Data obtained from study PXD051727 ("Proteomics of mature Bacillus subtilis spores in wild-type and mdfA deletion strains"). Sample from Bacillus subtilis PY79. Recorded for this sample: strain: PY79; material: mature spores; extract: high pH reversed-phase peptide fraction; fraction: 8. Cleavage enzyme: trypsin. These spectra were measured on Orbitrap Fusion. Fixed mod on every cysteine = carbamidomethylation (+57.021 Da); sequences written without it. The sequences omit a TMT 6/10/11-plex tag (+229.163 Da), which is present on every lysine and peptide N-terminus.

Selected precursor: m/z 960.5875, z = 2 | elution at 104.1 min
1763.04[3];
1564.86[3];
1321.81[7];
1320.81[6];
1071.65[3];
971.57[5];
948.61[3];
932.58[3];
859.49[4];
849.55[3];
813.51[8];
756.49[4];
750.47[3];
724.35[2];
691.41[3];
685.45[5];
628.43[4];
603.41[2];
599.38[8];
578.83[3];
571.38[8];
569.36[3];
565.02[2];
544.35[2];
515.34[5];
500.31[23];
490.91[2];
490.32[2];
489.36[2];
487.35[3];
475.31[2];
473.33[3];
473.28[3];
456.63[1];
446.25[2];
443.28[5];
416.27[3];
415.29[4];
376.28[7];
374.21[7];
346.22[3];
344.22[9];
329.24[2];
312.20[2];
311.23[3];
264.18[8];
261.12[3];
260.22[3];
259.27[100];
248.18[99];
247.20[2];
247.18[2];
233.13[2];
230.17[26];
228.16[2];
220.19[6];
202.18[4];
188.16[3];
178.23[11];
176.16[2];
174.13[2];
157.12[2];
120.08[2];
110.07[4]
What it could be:
#1 NVGVPYIVVFLNK, almost certain, 99%
Modifications: only the fixed ones | Formula: C87[13C]8H152N18[15N]2O21 | Intensity explained: 25% | Bond coverage: 11 of 12 | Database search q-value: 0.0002 | Protein: Elongation factor Tu (tuf, P33166) | Protein positions: 126-138 | Observed mass: 1919.160 Da | Stretches of unproven order: P5-Y6
Assigned peaks:
1763.04[3] (?);
1564.86[3] (?);
1321.81[7] (y9);
1320.81[6] (?);
1071.65[3] (b8);
971.57[5] (?);
948.61[3] (y6);
932.58[3] (?);
859.49[4] (b6);
849.55[3] (y5);
813.51[8] (?);
756.49[4] (?);
750.47[3] (y4);
724.35[2] (?);
691.41[3] (?);
685.45[5] (?);
628.43[4] (?);
603.41[2] (y3);
599.38[8] (b4);
578.83[3] (?);
571.38[8] (a4);
569.36[3] (?);
565.02[2] (?);
544.35[2] (?);
515.34[5] (?);
500.31[23] (b3);
490.91[2] (?);
490.32[2] (y2);
489.36[2] (?);
487.35[3] (?);
475.31[2] (?);
473.33[3] (?);
473.28[3] (?);
456.63[1] (?);
446.25[2] (?);
443.28[5] (b2);
416.27[3] (?);
415.29[4] (a2);
376.28[7] (y1);
374.21[7] (?);
346.22[3] (?);
344.22[9] (b1);
329.24[2] (?);
312.20[2] (?);
311.23[3] (?);
264.18[8] (?);
261.12[3] (?);
260.22[3] (?);
259.27[100] (?);
248.18[99] (?);
247.20[2] (?);
247.18[2] (?);
233.13[2] (?);
230.17[26] (whole tag);
228.16[2] (?);
220.19[6] (?);
202.18[4] (?);
188.16[3] (?);
178.23[11] (?);
176.16[2] (?);
174.13[2] (?);
157.12[2] (?);
120.08[2] (F immonium);
110.07[4] (?)